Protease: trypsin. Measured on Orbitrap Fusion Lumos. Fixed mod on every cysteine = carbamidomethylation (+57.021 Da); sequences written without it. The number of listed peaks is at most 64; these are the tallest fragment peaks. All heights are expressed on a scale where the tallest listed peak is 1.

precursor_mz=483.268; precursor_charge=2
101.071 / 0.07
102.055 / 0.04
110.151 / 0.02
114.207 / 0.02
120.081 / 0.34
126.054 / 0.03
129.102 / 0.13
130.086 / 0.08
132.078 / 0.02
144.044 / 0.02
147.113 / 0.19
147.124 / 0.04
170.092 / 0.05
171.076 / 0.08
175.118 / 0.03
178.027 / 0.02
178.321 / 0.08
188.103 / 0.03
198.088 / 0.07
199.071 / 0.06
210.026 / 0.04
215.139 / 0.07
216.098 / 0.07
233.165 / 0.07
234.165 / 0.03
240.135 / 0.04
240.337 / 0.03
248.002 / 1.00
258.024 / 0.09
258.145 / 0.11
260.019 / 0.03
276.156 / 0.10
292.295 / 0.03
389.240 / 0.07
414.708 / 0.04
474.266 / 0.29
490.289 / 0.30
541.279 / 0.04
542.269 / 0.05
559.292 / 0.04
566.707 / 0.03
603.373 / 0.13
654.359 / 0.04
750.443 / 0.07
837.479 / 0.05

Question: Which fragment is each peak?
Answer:
147.113 → y1
276.156 → y2
389.240 → y3
490.289 → y4
603.373 → y5
750.443 → y6
837.479 → y7
216.098 → b2
129.102 → y1-H2O
130.086 → y1-NH3
258.145 → y2-H2O
198.088 → b2-H2O
199.071 → b2-NH3
559.292 → b5-H2O
101.071 → a1
188.103 → a2
474.266 → precursor-H2O²⁺
215.139 → int. IT
102.055 → Imm-E
120.081 → Imm-F

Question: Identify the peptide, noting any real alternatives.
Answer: QSFITLEK (prob. 0.99)

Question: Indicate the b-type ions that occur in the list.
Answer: b2.

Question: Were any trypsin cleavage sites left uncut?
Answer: None were missed.